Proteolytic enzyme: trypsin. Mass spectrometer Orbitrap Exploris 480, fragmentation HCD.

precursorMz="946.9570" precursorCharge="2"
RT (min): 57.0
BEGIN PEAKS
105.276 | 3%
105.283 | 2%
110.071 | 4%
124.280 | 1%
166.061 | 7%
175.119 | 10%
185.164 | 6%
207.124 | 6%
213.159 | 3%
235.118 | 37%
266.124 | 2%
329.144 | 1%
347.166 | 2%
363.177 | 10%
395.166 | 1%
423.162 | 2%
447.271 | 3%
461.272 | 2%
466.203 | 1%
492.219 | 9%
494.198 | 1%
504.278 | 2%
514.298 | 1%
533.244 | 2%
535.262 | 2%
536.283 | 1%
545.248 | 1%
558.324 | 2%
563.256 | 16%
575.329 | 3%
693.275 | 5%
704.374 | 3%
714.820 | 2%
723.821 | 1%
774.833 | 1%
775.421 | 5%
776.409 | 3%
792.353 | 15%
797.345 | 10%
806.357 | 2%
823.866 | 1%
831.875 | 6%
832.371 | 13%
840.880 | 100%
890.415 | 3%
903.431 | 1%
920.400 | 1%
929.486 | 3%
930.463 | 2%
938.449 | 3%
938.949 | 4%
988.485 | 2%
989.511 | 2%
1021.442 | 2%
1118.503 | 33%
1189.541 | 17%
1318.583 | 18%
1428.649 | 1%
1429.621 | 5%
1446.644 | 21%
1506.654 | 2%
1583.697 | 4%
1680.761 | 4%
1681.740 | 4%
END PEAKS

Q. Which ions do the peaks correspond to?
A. 110.071 is Imm-H, 175.119 is y1, 185.164 is a2, 207.124 is int(PH-CO), 213.159 is b2, 235.118 is int(PH), 266.124 is int(HQ), 329.144 is int(QEA), 347.166 is y3, 363.177 is int(PHQ), 395.166 is int(HQE), 447.271 is b4, 466.203 is int(HQEA), 492.219 is int(PHQE), 533.244 is y4, 563.256 is int(PHQEA), 575.329 is b5, 693.275 is y5, 704.374 is b6, 714.820 is y12-H2O²⁺, 723.821 is y12²⁺, 792.353 is y13²⁺, 806.357 is y6, 831.875 is y14-H2O²⁺, 832.371 is y14-NH3²⁺, 840.880 is y14²⁺, 890.415 is y15²⁺, 920.400 is y7, 938.449 is parent-NH3²⁺, 938.949 is parent-NH3²⁺ iso1, 1021.442 is y8, 1118.503 is y9, 1189.541 is y10, 1318.583 is y11, 1429.621 is y12-NH3, 1446.644 is y12, 1583.697 is y13, 1680.761 is y14

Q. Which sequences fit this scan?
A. LVPHQEAPTNIC[+57.0215]WGDR
Match probability: 99%